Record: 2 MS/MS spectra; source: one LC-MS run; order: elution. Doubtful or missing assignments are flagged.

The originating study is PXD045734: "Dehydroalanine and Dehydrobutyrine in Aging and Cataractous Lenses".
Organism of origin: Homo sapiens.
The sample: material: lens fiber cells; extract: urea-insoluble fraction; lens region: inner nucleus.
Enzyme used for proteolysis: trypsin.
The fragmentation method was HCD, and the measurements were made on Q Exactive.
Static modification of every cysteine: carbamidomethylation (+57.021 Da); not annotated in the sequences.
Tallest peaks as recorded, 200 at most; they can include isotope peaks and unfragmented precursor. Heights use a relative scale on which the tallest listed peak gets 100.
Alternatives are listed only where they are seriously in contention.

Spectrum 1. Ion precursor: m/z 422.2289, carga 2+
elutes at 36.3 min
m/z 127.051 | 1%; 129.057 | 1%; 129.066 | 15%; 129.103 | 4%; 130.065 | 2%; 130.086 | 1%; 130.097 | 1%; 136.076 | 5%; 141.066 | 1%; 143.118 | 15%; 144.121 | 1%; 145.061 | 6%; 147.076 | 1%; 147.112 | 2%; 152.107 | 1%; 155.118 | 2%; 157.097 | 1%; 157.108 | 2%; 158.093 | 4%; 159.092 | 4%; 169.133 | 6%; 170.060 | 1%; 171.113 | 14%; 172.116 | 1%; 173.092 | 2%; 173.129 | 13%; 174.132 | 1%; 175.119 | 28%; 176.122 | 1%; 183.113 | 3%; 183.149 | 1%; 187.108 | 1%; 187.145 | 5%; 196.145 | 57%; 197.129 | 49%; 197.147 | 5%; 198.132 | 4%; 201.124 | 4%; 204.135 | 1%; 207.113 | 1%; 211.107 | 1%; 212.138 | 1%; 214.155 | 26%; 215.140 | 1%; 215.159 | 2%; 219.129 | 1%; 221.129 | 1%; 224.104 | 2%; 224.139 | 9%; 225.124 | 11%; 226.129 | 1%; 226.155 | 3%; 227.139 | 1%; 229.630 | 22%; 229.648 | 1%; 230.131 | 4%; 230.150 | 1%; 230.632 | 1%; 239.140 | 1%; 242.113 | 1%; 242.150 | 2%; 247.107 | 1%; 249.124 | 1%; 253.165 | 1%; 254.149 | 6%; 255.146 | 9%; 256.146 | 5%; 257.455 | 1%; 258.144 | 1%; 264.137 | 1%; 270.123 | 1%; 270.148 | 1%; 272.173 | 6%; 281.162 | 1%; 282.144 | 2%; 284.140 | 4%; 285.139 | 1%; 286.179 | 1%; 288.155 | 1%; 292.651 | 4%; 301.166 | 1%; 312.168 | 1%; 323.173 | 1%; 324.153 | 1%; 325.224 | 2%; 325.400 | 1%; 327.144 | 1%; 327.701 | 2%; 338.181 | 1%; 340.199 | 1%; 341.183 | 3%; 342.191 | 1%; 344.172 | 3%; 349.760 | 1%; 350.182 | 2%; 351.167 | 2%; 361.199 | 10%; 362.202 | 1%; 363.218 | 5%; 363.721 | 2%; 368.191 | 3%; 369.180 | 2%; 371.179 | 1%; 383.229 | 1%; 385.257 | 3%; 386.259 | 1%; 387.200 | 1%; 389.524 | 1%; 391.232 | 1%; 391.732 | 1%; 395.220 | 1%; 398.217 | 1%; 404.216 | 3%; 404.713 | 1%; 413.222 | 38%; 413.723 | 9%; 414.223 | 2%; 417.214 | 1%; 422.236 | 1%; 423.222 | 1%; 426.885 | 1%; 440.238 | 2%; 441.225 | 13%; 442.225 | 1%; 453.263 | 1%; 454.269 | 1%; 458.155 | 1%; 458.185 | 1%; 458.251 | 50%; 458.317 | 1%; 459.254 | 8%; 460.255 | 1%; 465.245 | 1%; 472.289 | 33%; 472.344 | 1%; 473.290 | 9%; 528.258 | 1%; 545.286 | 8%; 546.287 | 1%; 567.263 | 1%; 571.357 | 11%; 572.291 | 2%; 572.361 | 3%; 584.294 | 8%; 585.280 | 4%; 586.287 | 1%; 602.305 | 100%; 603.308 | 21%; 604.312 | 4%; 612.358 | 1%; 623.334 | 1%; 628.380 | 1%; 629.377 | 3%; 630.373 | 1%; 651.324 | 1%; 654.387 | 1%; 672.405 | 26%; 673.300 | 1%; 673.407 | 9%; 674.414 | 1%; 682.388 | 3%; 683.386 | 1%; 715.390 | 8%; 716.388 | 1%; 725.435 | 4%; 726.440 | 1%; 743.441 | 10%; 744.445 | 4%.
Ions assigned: 175.119 -> y1, 361.199 -> y2, 458.251 -> y3, 545.286 -> y4, 602.305 -> y5, 715.390 -> y6, 242.150 -> b2, 157.108 -> y1-H2O, 158.093 -> y1-NH3, 344.172 -> y2-NH3, 440.238 -> y3-H2O, 441.225 -> y3-NH3, 528.258 -> y4-NH3, 264.137 -> y4-H2O^2, 584.294 -> y5-H2O, 585.280 -> y5-NH3, 292.651 -> y5-H2O^2, 224.139 -> b2-H2O, 225.124 -> b2-NH3, 281.162 -> b3-H2O, 282.144 -> b3-NH3, 368.191 -> b4-H2O, 369.180 -> b4-NH3, 465.245 -> b5-H2O, 651.324 -> b6-H2O, 214.155 -> a2, 413.222 -> precursor-H2O^2, 127.051 -> int. GS-H2O, 143.118 -> int. IG-CO, 145.061 -> int. GS, 171.113 -> int. IG, 224.104 -> int. GSP-H2O, 242.113 -> int. GSP, 256.146 -> int. PW-CO, 258.144 -> int. IGS, 284.140 -> int. PW, 159.092 -> immonium W, 144.121 -> int. IG-CO iso1, 172.116 -> int. IG iso1, 176.122 -> y1 iso1, 215.159 -> a2 iso1, 226.129 -> b2-NH3 iso1, 362.202 -> y2 iso1, 413.723 -> precursor-H2O^2 iso1, 414.223 -> precursor-H2O^2 iso2, 442.225 -> y3-NH3 iso1, 459.254 -> y3 iso1, 460.255 -> y3 iso2, 546.287 -> y4 iso1, 586.287 -> y5-NH3 iso1, 603.308 -> y5 iso1, 604.312 -> y5 iso2, 716.388 -> y6 iso1
Shortlist:
  QIGSPWR [98%]
Monoisotopic mass: 842.4399 Da
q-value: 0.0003

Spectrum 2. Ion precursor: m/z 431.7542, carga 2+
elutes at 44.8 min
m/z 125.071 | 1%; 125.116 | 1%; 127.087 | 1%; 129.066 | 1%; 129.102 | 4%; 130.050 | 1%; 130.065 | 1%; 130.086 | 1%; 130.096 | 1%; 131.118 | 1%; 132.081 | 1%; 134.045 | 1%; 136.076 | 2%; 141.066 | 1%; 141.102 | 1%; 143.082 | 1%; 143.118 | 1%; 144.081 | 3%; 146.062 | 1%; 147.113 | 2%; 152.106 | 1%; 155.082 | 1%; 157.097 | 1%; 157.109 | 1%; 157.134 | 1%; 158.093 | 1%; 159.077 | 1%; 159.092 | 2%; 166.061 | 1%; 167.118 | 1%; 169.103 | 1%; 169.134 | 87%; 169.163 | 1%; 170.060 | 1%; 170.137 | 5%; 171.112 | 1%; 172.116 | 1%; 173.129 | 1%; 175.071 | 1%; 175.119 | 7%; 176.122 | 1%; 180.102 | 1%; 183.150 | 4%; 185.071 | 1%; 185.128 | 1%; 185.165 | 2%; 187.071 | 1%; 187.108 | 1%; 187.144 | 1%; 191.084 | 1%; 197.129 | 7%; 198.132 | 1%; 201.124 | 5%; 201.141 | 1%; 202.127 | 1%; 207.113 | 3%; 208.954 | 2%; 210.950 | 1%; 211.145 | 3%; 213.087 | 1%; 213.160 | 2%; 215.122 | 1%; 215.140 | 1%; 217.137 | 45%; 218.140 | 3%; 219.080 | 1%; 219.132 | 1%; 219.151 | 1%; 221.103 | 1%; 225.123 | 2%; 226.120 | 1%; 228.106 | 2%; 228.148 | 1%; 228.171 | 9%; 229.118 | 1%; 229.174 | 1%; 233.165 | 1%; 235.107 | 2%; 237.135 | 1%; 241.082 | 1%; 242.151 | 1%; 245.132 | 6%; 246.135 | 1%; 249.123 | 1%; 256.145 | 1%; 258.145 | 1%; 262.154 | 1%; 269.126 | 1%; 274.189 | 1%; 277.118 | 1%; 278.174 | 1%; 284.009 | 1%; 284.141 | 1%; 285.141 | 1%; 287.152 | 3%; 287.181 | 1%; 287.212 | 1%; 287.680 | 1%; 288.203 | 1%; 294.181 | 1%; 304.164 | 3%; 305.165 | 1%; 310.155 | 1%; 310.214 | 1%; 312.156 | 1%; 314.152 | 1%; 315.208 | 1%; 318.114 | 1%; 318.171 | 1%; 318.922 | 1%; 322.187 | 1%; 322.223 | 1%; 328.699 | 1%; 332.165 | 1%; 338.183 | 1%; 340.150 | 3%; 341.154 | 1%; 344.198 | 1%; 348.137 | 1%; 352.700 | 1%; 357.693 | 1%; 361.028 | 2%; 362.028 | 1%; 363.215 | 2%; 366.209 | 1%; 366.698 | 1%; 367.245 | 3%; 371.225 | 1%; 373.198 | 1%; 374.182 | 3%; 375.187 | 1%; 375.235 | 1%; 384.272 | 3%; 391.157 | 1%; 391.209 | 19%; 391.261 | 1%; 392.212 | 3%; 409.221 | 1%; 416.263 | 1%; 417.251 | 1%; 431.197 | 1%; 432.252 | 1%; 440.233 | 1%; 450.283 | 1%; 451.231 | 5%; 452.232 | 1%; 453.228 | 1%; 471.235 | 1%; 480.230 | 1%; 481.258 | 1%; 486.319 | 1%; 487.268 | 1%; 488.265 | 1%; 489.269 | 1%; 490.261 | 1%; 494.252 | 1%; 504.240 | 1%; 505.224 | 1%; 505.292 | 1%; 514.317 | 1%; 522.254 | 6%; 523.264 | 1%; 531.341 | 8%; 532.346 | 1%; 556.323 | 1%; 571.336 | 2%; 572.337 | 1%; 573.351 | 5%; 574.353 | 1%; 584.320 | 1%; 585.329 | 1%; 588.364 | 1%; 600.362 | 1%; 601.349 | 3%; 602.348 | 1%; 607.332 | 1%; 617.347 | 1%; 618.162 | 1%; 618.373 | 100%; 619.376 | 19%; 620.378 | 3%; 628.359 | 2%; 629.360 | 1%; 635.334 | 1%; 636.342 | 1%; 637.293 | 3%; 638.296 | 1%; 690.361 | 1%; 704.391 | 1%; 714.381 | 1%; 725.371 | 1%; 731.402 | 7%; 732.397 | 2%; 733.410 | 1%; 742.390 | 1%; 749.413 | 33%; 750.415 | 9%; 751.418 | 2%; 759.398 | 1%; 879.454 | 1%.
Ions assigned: 147.113 -> y1, 531.341 -> y4, 618.373 -> y5, 749.413 -> y6, 245.132 -> b2, 332.165 -> b3, 129.102 -> y1-H2O, 130.086 -> y1-NH3, 187.108 -> y2-NH3, 514.317 -> y4-NH3, 600.362 -> y5-H2O, 601.349 -> y5-NH3, 731.402 -> y6-H2O, 366.209 -> y6-H2O^2, 366.698 -> y6-NH3^2, 314.152 -> b3-H2O, 217.137 -> a2, 304.164 -> a3, 191.084 -> int. MS-CO, 219.080 -> int. MS, 218.140 -> a2 iso1, 246.135 -> b2 iso1, 305.165 -> a3 iso1, 532.346 -> y4 iso1, 602.348 -> y5-NH3 iso1, 619.376 -> y5 iso1, 620.378 -> y5 iso2, 750.415 -> y6 iso1, 751.418 -> y6 iso2
Shortlist:
  LMSK[Carbamyl]RGK [80%]